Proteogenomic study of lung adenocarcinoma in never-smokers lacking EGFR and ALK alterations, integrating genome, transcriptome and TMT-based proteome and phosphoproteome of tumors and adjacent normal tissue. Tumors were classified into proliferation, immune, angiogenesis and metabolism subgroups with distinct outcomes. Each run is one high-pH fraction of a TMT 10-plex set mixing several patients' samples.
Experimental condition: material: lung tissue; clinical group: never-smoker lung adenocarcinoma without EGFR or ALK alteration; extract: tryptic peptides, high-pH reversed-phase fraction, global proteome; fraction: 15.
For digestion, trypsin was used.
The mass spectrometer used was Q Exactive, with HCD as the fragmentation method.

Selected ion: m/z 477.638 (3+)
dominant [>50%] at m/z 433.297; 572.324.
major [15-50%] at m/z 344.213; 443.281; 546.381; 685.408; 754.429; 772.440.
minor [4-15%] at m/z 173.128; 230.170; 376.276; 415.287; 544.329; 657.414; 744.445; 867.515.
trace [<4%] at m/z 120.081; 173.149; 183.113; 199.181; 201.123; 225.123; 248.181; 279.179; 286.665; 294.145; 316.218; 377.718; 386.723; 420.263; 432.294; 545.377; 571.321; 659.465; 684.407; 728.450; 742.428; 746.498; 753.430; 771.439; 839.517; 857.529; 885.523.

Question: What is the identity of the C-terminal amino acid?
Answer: Lysine [K].

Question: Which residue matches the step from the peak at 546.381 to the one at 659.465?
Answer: The residue matching the gap of 113.084 is leucine or isoleucine (L/I), residue mass 113.084.

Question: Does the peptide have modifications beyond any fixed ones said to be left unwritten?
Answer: Yes, the peptide carries a TMT 6/10/11-plex tag on the N-terminus and a TMT 6/10/11-plex tag on K9.

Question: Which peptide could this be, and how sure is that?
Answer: (+229.16)-NVELSLLGK(+229.16), confident, 99%

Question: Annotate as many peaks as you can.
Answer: 173.128 -> int(LS-CO) | 183.113 -> int(LS-H2O) | 201.123 -> int(LS) | 230.170 -> intact tag | 316.218 -> a1 | 344.213 -> b1 | 376.276 -> y1 | 415.287 -> a2 | 433.297 -> y2 | 443.281 -> b2 | 544.329 -> a3 | 546.381 -> y3 | 572.324 -> b3 | 657.414 -> a4 | 659.465 -> y4 | 685.408 -> b4 | 744.445 -> a5 | 746.498 -> y5 | 754.429 -> b5-H2O | 772.440 -> b5 | 857.529 -> a6 | 867.515 -> b6-H2O | 885.523 -> b6

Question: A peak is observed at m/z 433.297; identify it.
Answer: Assignment for m/z 433.297: y2, i.e. the last 2 residues (GK), charge 1+.

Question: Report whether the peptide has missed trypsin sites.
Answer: Missed cleavages: none.